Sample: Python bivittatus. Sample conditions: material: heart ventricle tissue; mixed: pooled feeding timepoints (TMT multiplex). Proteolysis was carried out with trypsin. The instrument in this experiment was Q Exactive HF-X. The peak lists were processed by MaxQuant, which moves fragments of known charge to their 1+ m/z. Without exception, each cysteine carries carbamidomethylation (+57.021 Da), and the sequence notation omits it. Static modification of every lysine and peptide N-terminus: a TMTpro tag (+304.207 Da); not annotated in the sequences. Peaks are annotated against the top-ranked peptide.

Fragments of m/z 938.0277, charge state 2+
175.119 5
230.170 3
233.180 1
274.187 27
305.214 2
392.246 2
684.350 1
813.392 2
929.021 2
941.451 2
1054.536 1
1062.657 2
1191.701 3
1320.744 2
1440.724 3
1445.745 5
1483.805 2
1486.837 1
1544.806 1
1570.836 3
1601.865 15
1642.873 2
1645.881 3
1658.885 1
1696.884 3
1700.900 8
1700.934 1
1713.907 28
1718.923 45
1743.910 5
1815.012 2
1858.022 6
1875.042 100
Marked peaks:
y1 +R	175.119
y2 +V	274.187
y6	1062.657
y7 +E	1191.701
y8 +E	1320.744
y9 +Y	1483.805
b1 +S	392.246
b3 +YE	684.350
b4 +E	813.392
b5 +Q	941.451
b6 +L	1054.536
b7 +K	1486.837
b8 +D	1601.865
b9 +V	1700.934
p-H2O++	929.021
p	1875.042
whole tag	305.214
Suggested sequence: SYEEQLKDVR (0.99)
Molecular formula: C70[13C]14H137N17[15N]4O26
Mass error: +0.7 ppm
Share of listed intensity explained: 59%
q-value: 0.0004
From protein: Plectin isoform X1 (LOC103048428, A0A9F3QTW4)
Residues: 1107-1116
Organism: Python bivittatus
Neutral mass: 1874.041 Da